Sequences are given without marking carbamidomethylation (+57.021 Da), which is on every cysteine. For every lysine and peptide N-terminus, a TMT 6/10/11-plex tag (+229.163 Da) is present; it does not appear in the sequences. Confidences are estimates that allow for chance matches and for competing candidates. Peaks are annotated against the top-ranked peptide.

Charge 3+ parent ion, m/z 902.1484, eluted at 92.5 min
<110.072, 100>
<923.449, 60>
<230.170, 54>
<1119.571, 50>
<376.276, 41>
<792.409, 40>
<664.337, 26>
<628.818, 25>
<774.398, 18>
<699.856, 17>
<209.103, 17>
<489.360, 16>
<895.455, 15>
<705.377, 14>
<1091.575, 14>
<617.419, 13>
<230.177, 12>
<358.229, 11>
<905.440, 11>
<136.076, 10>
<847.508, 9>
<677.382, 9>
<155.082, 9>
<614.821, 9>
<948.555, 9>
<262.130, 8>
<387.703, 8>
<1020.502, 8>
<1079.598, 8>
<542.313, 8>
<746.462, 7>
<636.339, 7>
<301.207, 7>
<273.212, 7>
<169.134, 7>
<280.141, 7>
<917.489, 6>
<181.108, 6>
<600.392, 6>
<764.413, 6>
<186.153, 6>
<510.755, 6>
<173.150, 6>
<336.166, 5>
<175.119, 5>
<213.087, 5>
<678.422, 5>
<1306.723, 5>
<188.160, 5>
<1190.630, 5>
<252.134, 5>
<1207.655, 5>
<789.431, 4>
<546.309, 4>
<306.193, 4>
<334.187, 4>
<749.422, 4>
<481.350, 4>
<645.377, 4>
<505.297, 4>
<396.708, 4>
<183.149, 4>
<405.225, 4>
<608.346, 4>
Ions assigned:
| m/z | ion |
|---|---|
| 376.28 | y(1) |
| 489.36 | y(2) |
| 617.42 | y(3) |
| 746.46 | y(4) |
| 847.51 | y(5) |
| 948.56 | y(6) |
| 1079.60 | y(7) |
| 1207.66 | y(8) |
| 1306.72 | y(9) |
| 301.21 | b(1) |
| 358.23 | b(2) |
| 542.31 | b(4) |
| 705.38 | b(5) |
| 792.41 | b(6) |
| 923.45 | b(7) |
| 1020.50 | b(8) |
| 1119.57 | b(9) |
| 628.82 | b(10)^2 |
| 664.34 | b(11)^2 |
| 699.86 | b(12)^2 |
| 600.39 | y(3)-NH3 |
| 1190.63 | y(8)-NH3 |
| 774.40 | b(6)-H2O |
| 905.44 | b(7)-H2O |
| 273.21 | a(1) |
| 677.38 | a(5) |
| 764.41 | a(6) |
| 895.46 | a(7) |
| 1091.58 | a(9) |
| 155.08 | internal-GP |
| 181.11 | internal-HA-CO |
| 209.10 | internal-HA |
| 280.14 | internal-HAA |
| 334.19 | internal-PVH |
| 405.23 | internal-PVHA |
| 110.07 | imm(H) |
| 136.08 | imm(Y) |
| 230.17 | intact tag |
Best hit: AGPSYSMPVHAAVQMTTEQLK (confidence 0.99)
Formula: C113[13C]8H196N28[15N]2O35S2; Precursor mass error: +3.8 ppm; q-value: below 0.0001; Organism: Homo sapiens; Order not fixed by the main ion series: P3-S4

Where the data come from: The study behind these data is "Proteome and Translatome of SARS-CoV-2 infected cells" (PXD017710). Derived from Homo sapiens. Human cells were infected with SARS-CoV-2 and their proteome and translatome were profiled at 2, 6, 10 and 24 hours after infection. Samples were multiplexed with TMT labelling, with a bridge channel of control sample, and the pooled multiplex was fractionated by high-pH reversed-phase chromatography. The sample: run type: fraction series; material: cells; fraction: 7. The proteins underwent trypsin digestion. Fragmentation by HCD; spectra measured on Q Exactive HF.